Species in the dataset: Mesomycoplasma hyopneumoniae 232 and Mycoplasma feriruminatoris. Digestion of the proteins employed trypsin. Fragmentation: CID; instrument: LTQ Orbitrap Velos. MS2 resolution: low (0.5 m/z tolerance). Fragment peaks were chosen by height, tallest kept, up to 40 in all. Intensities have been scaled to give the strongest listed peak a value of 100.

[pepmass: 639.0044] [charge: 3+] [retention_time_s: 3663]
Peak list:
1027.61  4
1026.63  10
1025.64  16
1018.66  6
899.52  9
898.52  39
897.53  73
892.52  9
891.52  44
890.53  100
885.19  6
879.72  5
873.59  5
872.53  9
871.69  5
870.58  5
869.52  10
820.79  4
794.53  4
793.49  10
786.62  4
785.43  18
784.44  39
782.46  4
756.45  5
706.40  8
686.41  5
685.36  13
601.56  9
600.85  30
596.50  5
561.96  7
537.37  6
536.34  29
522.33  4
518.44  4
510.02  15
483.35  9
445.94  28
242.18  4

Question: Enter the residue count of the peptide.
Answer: Residues: 16.

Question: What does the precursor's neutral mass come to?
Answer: 1913.991 Da, found by subtracting 1.00728 from the m/z and multiplying the difference by 3.

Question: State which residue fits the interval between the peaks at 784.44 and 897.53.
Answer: Gap: 113.09 | Match: leucine or isoleucine (L/I) | Residue mass: 113.08

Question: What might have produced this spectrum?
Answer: DRSYYVIKPSGIPYEK (almost certain)

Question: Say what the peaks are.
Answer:
445.94 y_8++
510.02 y_9++
522.33 b_4
536.34 y_4
537.37 y_4 13C
561.96 b_9++
596.50 b_10-H2O++
600.85 y_15+++
685.36 b_5
686.41 b_5 13C
706.40 y_6
756.45 a_6
784.44 b_6
785.43 b_6 13C
793.49 y_7
794.53 y_7 13C
820.79 b_14++
869.52 a_7
872.53 y_8-H2O
873.59 y_8-H2O 13C
885.19 b_15++
890.53 y_8
891.52 y_8 13C
897.53 b_7
898.52 b_7 13C
1018.66 y_9
1025.64 b_8
1026.63 b_8 13C